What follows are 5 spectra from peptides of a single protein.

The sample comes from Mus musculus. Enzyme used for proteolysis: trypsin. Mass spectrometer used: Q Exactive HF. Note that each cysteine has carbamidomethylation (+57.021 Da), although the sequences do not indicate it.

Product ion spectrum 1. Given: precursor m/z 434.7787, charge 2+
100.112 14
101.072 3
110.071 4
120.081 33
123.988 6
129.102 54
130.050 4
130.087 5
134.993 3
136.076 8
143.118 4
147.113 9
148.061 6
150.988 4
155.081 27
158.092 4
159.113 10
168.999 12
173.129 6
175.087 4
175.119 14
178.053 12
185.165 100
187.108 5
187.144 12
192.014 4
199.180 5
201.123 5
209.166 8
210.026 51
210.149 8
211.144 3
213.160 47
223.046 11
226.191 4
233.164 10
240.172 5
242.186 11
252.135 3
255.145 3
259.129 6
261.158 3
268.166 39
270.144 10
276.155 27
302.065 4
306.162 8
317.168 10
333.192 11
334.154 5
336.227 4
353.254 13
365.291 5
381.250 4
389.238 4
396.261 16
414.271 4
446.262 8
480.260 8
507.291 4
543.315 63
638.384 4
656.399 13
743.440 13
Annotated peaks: 148.061 y_1; 276.155 y_2; 389.238 y_3; 446.262 y_4; 543.315 y_5; 656.399 y_6; 213.160 b_2; 130.050 y_1-H2O; 259.129 y_2-NH3; 638.384 y_6-H2O; 185.165 a_2; 268.166 int(LPG); 381.250 int(ILPG); 396.261 int(PGLK)
Peptide call: VILPGLKE (confidence 0.99)

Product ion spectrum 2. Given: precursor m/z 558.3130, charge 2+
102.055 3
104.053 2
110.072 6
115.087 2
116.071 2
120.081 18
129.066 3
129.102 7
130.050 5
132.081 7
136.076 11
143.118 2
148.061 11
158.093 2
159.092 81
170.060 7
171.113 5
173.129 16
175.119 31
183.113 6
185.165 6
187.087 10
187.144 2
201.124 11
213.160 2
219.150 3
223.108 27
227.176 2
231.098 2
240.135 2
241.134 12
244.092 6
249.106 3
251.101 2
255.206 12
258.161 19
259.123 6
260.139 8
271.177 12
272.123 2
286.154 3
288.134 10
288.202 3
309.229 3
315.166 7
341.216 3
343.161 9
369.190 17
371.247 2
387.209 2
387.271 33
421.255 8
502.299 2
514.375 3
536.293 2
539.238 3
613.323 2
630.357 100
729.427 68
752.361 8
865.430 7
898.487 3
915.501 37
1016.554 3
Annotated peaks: 175.119 y_1; 288.202 y_2; 387.271 y_3; 502.299 y_4; 630.357 y_6; 729.427 y_7; 915.501 y_8; 1016.554 y_9; 201.124 b_2; 158.093 y_1-NH3; 271.177 y_2-NH3; 898.487 y_8-NH3; 183.113 b_2-H2O; 369.190 b_3-H2O; 173.129 a_2; 129.066 int(AG); 143.118 int(VA-CO); 171.113 int(VA); 185.165 int(VI-CO); 213.160 int(VI); 244.092 int(AGD); 258.161 int(WV-CO); 260.139 int(TW-CO); 272.123 int(GDV); 286.154 int(WV); 288.134 int(TW); 343.161 int(VAGD); 159.092 immonium W
Peptide call: VTWVAGDVIR (confidence 0.99)

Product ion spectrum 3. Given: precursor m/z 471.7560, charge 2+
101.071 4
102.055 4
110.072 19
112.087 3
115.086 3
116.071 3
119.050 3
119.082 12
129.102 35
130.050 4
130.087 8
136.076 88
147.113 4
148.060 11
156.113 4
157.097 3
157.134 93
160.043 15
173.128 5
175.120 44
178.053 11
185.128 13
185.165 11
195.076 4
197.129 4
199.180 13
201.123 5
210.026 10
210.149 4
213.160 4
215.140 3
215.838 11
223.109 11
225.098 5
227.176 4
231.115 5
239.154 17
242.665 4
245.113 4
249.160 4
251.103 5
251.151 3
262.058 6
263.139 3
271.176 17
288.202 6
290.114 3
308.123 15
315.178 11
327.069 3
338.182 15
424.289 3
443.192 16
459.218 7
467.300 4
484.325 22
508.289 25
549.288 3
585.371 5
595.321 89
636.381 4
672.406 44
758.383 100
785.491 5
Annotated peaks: 175.120 y_1; 288.202 y_2; 508.289 y_4; 595.321 y_5; 758.383 y_6; 185.128 b_2; 271.176 y_2-NH3; 157.134 a_2; 223.109 int(YS-CO); 251.103 int(YS); 290.114 int(YSG-H2O); 308.123 int(YSG); 112.087 immonium R-NH3; 136.076 immonium Y
Peptide call: AIYSGYIR (confidence 0.98)

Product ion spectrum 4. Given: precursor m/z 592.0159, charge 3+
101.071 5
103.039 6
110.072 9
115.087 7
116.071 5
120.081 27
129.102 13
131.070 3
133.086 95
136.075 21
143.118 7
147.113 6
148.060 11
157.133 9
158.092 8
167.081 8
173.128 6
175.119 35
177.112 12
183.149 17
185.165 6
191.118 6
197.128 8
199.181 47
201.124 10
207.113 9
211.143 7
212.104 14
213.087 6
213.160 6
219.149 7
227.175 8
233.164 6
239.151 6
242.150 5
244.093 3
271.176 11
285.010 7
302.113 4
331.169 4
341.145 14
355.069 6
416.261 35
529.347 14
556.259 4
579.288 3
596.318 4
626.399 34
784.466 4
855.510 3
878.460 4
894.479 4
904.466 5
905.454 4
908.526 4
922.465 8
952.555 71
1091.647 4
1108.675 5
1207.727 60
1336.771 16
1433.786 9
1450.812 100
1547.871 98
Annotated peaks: 175.119 y_1; 416.261 y_4; 529.347 y_5; 626.399 y_6; 784.466 y_8; 855.510 y_9; 952.555 y_10; 1207.727 y_12; 1336.771 y_13; 1450.812 y_14; 1547.871 y_15; 227.175 b_2; 158.092 y_1-NH3; 271.176 y_2-NH3; 1433.786 y_14-NH3; 199.181 a_2; 183.149 int(LP-CO); 211.143 int(LP); 212.104 int(PN); 242.150 int(IGA); 244.093 int(NE); 341.145 int(PNE); 596.318 int(PNEVR)
Peptide call: LLPNEVRPAGTPIGALR (confidence 0.99)

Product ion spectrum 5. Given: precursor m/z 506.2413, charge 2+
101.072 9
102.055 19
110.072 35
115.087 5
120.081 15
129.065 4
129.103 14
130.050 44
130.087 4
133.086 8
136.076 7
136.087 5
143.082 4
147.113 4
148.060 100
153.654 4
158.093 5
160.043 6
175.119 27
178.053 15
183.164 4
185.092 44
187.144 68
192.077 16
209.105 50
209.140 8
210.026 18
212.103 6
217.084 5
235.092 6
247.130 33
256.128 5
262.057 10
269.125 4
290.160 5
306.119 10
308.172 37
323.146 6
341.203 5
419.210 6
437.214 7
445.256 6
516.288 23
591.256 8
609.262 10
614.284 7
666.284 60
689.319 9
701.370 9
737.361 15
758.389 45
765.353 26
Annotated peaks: 148.060 y_1; 247.130 y_2; 209.105 b_2; 308.172 b_3; 437.214 b_4; 609.262 b_6; 666.284 b_7; 765.353 b_8; 130.050 y_1-H2O; 290.160 b_3-H2O; 591.256 b_6-H2O; 737.361 a_8; 102.055 immonium E; 110.072 immonium H
Peptide call: AHVEGDGVVE (confidence 0.99)

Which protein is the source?
Structural maintenance of chromosomes flexible hinge domain-containing protein 1 (Smchd1, Q6P5D8).